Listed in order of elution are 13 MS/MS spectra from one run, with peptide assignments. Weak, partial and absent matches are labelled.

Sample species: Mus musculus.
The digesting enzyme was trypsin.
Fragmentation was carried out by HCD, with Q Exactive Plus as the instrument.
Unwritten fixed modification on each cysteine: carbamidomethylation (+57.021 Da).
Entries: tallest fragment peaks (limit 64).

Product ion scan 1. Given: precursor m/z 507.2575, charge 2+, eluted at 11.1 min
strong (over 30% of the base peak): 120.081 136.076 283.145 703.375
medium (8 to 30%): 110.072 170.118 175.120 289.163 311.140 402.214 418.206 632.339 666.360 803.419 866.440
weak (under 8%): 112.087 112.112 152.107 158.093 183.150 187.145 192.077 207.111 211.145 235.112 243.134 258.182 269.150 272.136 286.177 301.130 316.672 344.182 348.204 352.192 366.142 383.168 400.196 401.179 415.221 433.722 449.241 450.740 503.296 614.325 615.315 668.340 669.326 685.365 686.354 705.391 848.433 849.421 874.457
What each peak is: 175.120: y1, 289.163: y2, 418.206: y3, 632.339: y4, 316.672: y4²⁺, 703.375: y5, 352.192: y5²⁺, 866.440: y6, 433.722: y6²⁺, 311.140: b2, 158.093: y1-NH3, 272.136: y2-NH3, 400.196: y3-H2O, 401.179: y3-NH3, 614.325: y4-H2O, 615.315: y4-NH3, 685.365: y5-H2O, 686.354: y5-NH3, 848.433: y6-H2O, 849.421: y6-NH3, 283.145: a2, 258.182: internal AK[+86.0368]-CO, 286.177: internal AK[+86.0368], 344.182: internal K[+86.0368]E, 415.221: internal AK[+86.0368]E, 449.241: internal YAK[+86.0368], 112.087: immonium R-NH3, 120.081: immonium F, 136.076: immonium Y
Peptide call: FYAK[+86.0368]ENR
Estimated confidence: 90%
Error: +2.6 ppm | Intensity explained: 82% | Taxon: Mus musculus

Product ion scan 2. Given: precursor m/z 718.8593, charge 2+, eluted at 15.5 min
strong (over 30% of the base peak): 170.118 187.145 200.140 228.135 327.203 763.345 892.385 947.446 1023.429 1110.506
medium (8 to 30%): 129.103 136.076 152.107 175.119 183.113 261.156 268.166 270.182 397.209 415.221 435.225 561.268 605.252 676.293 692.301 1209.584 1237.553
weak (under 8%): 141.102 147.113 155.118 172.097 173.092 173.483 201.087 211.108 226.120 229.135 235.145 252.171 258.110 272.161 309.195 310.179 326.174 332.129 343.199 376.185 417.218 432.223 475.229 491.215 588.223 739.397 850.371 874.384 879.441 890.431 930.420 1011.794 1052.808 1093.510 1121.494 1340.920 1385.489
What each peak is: 147.113: y1, 261.156: y2, 376.185: y3, 491.215: y4, 605.252: y5, 676.293: y6, 890.431: y7, 947.446: y8, 1110.506: y9, 1209.584: y10, 228.135: b2, 327.203: b3, 129.103: y1-H2O, 588.223: y5-NH3, 930.420: y8-NH3, 211.108: b2-NH3, 309.195: b3-H2O, 310.179: b3-NH3, 200.140: a2, 272.161: internal GK[+86.0368], 343.199: internal GK[+86.0368]A, 435.225: internal YGK[+86.0368], 136.076: immonium Y
Peptide call: NLVYGK[+86.0368]ANDDNK
Estimated confidence: 90%
Error: +6.8 ppm | Intensity explained: 46% | Taxon: Mus musculus

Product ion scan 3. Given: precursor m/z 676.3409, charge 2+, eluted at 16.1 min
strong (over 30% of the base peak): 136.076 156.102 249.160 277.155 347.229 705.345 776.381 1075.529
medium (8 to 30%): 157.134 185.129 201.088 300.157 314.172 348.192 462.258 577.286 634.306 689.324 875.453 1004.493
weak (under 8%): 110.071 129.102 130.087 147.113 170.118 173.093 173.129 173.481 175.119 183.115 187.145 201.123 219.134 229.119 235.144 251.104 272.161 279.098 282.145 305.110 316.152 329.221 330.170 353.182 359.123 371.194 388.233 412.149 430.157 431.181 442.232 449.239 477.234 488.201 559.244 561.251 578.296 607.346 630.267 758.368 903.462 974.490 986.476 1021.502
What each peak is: 147.113: y1, 347.229: y2, 462.258: y3, 577.286: y4, 634.306: y5, 705.345: y6, 776.381: y7, 875.453: y8, 1004.493: y9, 1075.529: y10, 277.155: b2, 348.192: b3, 477.234: b4, 129.102: y1-H2O, 130.087: y1-NH3, 329.221: y2-H2O, 758.368: y7-H2O, 986.476: y9-H2O, 249.160: a2, 449.239: a4, 157.134: internal LA-CO, 173.093: internal AE-CO, 185.129: internal LA, 201.088: internal AE, 201.123: internal EV-CO, 229.119: internal EV, 282.145: internal AEV-H2O, 300.157: internal AEV, 314.172: internal LAE, 316.152: internal DK[+72.0211], 359.123: internal AGDD, 371.194: internal AEVA, 431.181: internal DDK[+72.0211], 488.201: internal GDDK[+72.0211], 136.076: immonium Y
Peptide call: YLAEVAAGDDK[+72.0211]K
Estimated confidence: 90%
Error: +0.4 ppm | Intensity explained: 83% | Taxon: Mus musculus

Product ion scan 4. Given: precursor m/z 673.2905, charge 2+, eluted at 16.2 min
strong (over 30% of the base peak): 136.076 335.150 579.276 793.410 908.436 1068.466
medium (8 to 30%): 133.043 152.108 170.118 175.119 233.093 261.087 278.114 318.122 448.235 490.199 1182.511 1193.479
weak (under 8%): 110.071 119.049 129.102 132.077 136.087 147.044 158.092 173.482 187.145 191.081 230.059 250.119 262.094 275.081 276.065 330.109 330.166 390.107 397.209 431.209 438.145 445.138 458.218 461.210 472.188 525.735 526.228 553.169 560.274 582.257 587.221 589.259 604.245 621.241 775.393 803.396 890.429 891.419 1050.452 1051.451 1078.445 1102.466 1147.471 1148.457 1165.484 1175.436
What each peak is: 175.119: y1, 335.150: y2, 448.235: y3, 579.276: y4, 793.410: y5, 397.209: y5²⁺, 908.436: y6, 1068.466: y7, 1182.511: y8, 278.114: b2, 438.145: b3, 553.169: b4, 158.092: y1-NH3, 318.122: y2-NH3, 431.209: y3-NH3, 890.429: y6-H2O, 1050.452: y7-H2O, 525.735: y7-H2O²⁺, 526.228: y7-NH3²⁺, 1165.484: y8-NH3, 261.087: b2-NH3, 250.119: a2, 275.081: internal NC, 276.065: internal CD, 330.166: internal DK[+86.0368], 390.107: internal NCD, 461.210: internal DK[+86.0368]M, 490.199: internal CDK[+86.0368], 604.245: internal NCDK[+86.0368], 621.241: internal CDK[+86.0368]M, 133.043: immonium C(cam), 136.076: immonium Y, 1051.451: y7-H2O+i
Peptide call: YNCDK[+86.0368]MICR
Estimated confidence: 90%
Error: +3.0 ppm | Intensity explained: 76%

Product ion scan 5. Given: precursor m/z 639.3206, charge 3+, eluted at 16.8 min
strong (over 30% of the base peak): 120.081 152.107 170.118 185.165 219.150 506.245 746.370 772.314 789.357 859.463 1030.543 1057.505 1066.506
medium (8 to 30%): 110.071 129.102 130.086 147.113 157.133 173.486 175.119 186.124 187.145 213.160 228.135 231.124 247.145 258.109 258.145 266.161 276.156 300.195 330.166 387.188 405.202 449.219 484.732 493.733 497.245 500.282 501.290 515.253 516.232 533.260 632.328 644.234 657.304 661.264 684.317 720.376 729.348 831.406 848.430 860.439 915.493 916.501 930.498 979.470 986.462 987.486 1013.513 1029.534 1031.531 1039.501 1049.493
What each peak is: 147.113: y1, 276.156: y2, 405.202: y3, 533.260: y4, 632.328: y5, 746.370: y6, 859.463: y7, 930.498: y8, 266.161: b2, 657.304: b5, 772.314: b6, 986.462: b7, 493.733: b7²⁺, 1057.505: b8, 129.102: y1-H2O, 130.086: y1-NH3, 258.145: y2-H2O, 387.188: y3-H2O, 515.253: y4-H2O, 516.232: y4-NH3, 729.348: y6-NH3, 484.732: b7-H2O²⁺, 1039.501: b8-H2O, 110.071: immonium H, 120.081: immonium F
Peptide call: KHEDFDK[+86.0368]AINVQEEK
Estimated confidence: 85%
Error: +4.0 ppm | Intensity explained: 40% | Taxon: Mus musculus

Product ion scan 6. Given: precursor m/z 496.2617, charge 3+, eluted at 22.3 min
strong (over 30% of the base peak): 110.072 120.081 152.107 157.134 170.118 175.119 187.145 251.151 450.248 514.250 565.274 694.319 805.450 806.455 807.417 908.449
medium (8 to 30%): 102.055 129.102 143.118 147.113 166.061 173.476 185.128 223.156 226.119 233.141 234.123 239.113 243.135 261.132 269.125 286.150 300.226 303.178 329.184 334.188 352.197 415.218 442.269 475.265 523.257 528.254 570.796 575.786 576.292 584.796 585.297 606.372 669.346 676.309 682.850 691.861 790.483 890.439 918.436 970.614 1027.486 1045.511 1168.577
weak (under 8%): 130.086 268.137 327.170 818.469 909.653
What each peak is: 175.119: y1, 303.178: y2, 450.248: y3, 565.274: y4, 694.319: y5, 908.449: y7, 1045.511: y8, 523.257: y8²⁺, 329.184: b2, 442.269: b3, 286.150: y2-NH3, 676.309: y5-H2O, 890.439: y7-H2O, 514.250: y8-H2O²⁺, 570.796: y9-H2O²⁺, 223.156: internal IH-CO, 239.113: internal HT, 243.135: internal LE, 251.151: internal IH, 334.188: internal IHT-H2O, 352.197: internal IHT, 102.055: immonium E, 110.072: immonium H, 120.081: immonium F
Peptide call: NK[+86.0368]IHTLEDFQR
Estimated confidence: 90%
Error: +3.8 ppm | Intensity explained: 49% | Taxon: Mus musculus

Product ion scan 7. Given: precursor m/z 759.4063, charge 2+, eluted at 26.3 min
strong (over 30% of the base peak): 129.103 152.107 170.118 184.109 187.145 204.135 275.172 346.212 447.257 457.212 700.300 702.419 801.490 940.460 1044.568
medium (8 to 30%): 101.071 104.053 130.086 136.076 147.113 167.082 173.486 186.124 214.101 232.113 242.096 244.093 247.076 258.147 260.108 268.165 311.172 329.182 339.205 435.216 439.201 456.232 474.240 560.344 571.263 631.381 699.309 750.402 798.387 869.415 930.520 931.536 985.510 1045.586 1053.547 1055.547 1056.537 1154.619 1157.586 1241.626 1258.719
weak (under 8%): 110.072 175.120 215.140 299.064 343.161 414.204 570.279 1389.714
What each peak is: 147.113: y1, 204.135: y2, 275.172: y3, 346.212: y4, 447.257: y5, 560.344: y6, 631.381: y7, 702.419: y8, 801.490: y9, 930.520: y10, 1044.568: y11, 1258.719: y12, 260.108: b2, 474.240: b3, 129.103: y1-H2O, 130.086: y1-NH3, 186.124: y2-H2O, 258.147: y3-NH3, 329.182: y4-NH3, 242.096: b2-H2O, 456.232: b3-H2O, 457.212: b3-NH3, 570.279: b4-H2O, 571.263: b4-NH3, 699.309: b5-H2O, 700.300: b5-NH3, 798.387: b6-H2O, 869.415: b7-H2O, 435.216: b7-H2O²⁺, 940.460: b8-H2O, 1053.547: b9-H2O, 101.071: a1, 232.113: a2, 750.402: parent-H2O²⁺, 187.145: internal LT-CO, 215.140: internal LT, 244.093: internal NE, 343.161: internal NEV, 104.053: immonium M
Peptide call: QMK[+86.0368]NEVAALTAAGK
Estimated confidence: 90%
Error: +4.0 ppm | Intensity explained: 68% | Taxon: Mus musculus

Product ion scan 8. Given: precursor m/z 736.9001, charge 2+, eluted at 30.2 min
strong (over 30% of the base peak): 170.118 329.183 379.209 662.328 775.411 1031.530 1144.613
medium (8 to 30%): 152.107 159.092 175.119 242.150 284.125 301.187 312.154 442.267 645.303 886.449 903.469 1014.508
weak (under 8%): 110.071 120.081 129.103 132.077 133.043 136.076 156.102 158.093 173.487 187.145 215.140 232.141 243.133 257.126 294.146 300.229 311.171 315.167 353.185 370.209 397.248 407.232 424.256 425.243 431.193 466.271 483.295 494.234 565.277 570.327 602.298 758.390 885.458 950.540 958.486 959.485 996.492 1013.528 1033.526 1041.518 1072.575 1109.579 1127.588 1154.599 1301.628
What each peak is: 175.119: y1, 232.141: y2, 379.209: y3, 494.234: y4, 565.277: y5, 662.328: y6, 775.411: y7, 903.469: y8, 1031.530: y9, 1144.613: y10, 329.183: b2, 442.267: b3, 570.327: b4, 158.093: y1-NH3, 645.303: y6-NH3, 758.390: y7-NH3, 885.458: y8-H2O, 886.449: y8-NH3, 1013.528: y9-H2O, 1014.508: y9-NH3, 1127.588: y10-NH3, 311.171: b2-H2O, 312.154: b2-NH3, 424.256: b3-H2O, 425.243: b3-NH3, 301.187: a2, 242.150: internal LQ, 257.126: internal QQ, 284.125: internal PAD, 370.209: internal LQQ, 431.193: internal PADF, 483.295: internal LQQL, 120.081: immonium F
Peptide call: NK[+86.0368]LQQLPADFGR
Estimated confidence: 90%
Error: +5.0 ppm | Intensity explained: 72% | Taxon: Mus musculus

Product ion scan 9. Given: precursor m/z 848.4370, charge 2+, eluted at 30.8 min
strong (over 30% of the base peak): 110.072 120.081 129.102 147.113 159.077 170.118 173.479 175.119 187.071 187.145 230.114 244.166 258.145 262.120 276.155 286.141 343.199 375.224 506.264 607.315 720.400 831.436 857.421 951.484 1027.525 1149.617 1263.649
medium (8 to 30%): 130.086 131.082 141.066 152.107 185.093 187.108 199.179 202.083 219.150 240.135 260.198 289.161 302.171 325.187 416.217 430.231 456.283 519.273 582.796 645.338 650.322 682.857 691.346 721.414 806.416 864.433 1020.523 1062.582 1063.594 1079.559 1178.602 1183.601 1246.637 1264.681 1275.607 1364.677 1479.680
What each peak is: 147.113: y1, 276.155: y2, 375.224: y3, 506.264: y4, 607.315: y5, 720.400: y6, 1062.582: y8, 1149.617: y9, 1263.649: y10, 187.071: b2, 286.141: b3, 129.102: y1-H2O, 130.086: y1-NH3, 831.436: y7-NH3, 416.217: y7-NH3²⁺, 1246.637: y10-NH3, 159.077: a2, 258.145: a3, 202.083: internal NS, 262.120: internal FN, 302.171: internal SK[+86.0368], 343.199: internal K[+86.0368]Q, 430.231: internal SK[+86.0368]Q, 456.283: internal K[+86.0368]QL, 120.081: immonium F
Peptide call: ADVFNSK[+86.0368]QLTMVEK
Estimated confidence: 90%
Error: +2.7 ppm | Intensity explained: 51% | Taxon: Mus musculus

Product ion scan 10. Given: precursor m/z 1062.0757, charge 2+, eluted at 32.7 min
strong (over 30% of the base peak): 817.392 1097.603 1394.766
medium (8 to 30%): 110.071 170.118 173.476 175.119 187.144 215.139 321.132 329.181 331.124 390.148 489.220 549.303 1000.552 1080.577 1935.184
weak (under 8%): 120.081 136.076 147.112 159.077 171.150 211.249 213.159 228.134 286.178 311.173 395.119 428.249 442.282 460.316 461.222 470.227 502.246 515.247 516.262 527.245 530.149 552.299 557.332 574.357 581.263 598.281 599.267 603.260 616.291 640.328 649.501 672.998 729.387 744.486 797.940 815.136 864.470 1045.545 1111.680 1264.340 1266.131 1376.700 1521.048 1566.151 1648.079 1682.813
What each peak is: 175.119: y1, 1000.552: y9, 1097.603: y10, 549.303: y10²⁺, 1394.766: y13, 215.139: b2, 286.178: b3, 502.246: b5, 616.291: b6, 729.387: b7, 1080.577: y10-NH3, 598.281: b6-H2O, 599.267: b6-NH3, 187.144: a2, 159.077: internal AS, 228.134: internal NI, 331.124: internal SEN
Peptide call: TLASENIPSLPPGGELASK[+86.0368]R
Estimated confidence: 35%

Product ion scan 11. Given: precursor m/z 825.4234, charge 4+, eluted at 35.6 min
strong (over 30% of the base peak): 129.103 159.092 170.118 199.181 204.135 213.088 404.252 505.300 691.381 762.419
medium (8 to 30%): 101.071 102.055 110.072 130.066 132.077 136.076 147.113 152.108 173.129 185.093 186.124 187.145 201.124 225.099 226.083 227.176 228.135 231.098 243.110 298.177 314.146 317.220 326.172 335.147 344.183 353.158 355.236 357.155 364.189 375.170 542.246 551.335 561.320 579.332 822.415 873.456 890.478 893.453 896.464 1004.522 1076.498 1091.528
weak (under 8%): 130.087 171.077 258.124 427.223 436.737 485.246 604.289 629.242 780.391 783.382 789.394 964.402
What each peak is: 147.113: y1, 204.135: y2, 317.220: y3, 404.252: y4, 505.300: y5, 691.381: y6, 762.419: y7, 890.478: y8, 1004.522: y9, 227.176: b2, 355.236: b3, 579.332: b5, 604.289: b11²⁺, 789.394: b14²⁺, 896.464: b15²⁺, 1091.528: b18²⁺, 129.103: y1-H2O, 130.087: y1-NH3, 186.124: y2-H2O, 873.456: y8-NH3, 436.737: y8-H2O²⁺, 561.320: b5-H2O, 780.391: b14-H2O²⁺, 199.181: a2, 551.335: a5, 173.129: internal SL-CO, 201.124: internal SL, 213.088: internal TE-H2O, 225.099: internal SH, 228.135: internal LN, 231.098: internal TE, 243.110: internal NQ, 258.124: internal AW, 314.146: internal NQA, 326.172: internal EK[+86.0368]-H2O, 335.147: internal QSH-H2O, 344.183: internal EK[+86.0368], 353.158: internal QSH, 375.170: internal K[+86.0368]C, 629.242: internal PESAED, 101.071: immonium Q, 102.055: immonium E, 110.072: immonium H, 159.092: immonium W
Peptide call: LIQSHPESAEDLKEK[+86.0368]CTELNQAWTSLGK
Estimated confidence: 80%
Runners-up: LIQSHPESAEDLK[+86.0368]EKCTELNQAWTSLGK (confidence 5%)
Taxon: Mus musculus

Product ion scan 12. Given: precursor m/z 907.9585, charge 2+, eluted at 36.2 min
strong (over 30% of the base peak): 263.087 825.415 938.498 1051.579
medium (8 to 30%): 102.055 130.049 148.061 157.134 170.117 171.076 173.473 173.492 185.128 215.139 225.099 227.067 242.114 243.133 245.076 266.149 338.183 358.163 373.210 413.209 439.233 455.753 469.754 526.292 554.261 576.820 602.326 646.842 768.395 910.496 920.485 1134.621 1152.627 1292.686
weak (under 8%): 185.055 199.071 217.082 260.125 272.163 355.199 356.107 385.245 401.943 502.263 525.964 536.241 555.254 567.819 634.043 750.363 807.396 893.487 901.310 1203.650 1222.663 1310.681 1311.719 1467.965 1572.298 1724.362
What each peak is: 148.061: y1, 263.087: y2, 225.099: b2, 338.183: b3, 439.233: b4, 554.261: b5, 768.395: b6, 825.415: b7, 938.498: b8, 469.754: b8²⁺, 1051.579: b9, 526.292: b9²⁺, 1152.627: b10, 576.820: b10²⁺, 1310.681: b12, 130.049: y1-H2O, 245.076: y2-H2O, 536.241: b5-H2O, 807.396: b7-H2O, 920.485: b8-H2O, 1134.621: b10-H2O, 567.819: b10-H2O²⁺, 1292.686: b12-H2O, 646.842: b12-H2O²⁺, 157.134: internal AL-CO, 185.128: internal AL, 199.071: internal TD-H2O, 215.139: internal LT, 217.082: internal TD, 242.114: internal TSA-H2O, 243.133: internal LE, 260.125: internal TSA, 272.163: internal K[+86.0368]G, 358.163: internal LED, 373.210: internal LTSA, 385.245: internal K[+86.0368]GI, 102.055: immonium E
Peptide call: SHLTDK[+86.0368]GILTSALEDE
Estimated confidence: 90%
Error: +4.4 ppm | Intensity explained: 73% | Taxon: Mus musculus

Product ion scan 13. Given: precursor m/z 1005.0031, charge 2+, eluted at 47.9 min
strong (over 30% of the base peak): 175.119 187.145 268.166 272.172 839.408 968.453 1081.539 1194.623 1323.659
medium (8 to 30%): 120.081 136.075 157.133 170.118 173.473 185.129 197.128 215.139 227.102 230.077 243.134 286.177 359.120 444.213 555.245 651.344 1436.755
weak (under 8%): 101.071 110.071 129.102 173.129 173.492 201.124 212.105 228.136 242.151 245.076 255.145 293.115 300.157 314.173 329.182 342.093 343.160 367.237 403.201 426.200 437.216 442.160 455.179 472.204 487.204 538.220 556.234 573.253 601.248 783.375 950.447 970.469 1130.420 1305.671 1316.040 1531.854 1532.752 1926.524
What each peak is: 175.119: y1, 437.216: y3, 651.344: y4, 839.408: y6, 968.453: y7, 1081.539: y8, 1194.623: y9, 1323.659: y10, 1436.755: y11, 215.139: b2, 329.182: b3, 444.213: b4, 573.253: b5, 950.447: y7-H2O, 197.128: b2-H2O, 426.200: b4-H2O, 555.245: b5-H2O, 187.145: a2, 228.136: internal LN, 230.077: internal ND, 243.134: internal EL, 245.076: internal DE, 300.157: internal IEG, 343.160: internal LND, 359.120: internal NDE, 403.201: internal GMK[+86.0368], 472.204: internal LNDE, 487.204: internal DELE, 120.081: immonium F
Peptide call: TLNDELEIIEGMK[+86.0368]FDR
Estimated confidence: 90%
Error: +4.6 ppm | Intensity explained: 59% | Taxon: Mus musculus